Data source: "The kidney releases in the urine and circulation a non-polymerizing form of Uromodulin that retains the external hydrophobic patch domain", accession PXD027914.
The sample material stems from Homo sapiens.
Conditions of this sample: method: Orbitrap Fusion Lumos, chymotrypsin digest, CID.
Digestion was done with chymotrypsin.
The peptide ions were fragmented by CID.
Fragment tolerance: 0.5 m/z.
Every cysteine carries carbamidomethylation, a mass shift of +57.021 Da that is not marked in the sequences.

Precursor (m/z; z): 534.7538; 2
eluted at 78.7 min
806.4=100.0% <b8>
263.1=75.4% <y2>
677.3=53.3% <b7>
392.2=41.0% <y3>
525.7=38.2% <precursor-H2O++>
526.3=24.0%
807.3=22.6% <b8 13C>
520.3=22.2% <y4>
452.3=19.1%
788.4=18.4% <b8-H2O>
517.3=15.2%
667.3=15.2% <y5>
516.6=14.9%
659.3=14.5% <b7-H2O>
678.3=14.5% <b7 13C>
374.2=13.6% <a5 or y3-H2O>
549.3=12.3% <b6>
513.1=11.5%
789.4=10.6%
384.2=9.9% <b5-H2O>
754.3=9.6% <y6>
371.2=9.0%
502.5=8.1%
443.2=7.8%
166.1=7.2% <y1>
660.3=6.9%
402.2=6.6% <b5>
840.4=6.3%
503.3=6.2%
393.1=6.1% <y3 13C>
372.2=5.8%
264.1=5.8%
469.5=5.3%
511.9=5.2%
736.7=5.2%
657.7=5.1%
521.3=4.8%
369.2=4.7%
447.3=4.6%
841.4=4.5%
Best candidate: VGGTSFQEPF (confidence 99%)
Molecular formula: C49H69N11O16 | Calculated mass: 1067.4924 Da | Precursor error: +0.6 ppm | Backbone bonds with an ion: 6 of 9 | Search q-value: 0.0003 | Precursor neutral mass: 1067.493 Da | Peptide ends: one end was not made by the enzyme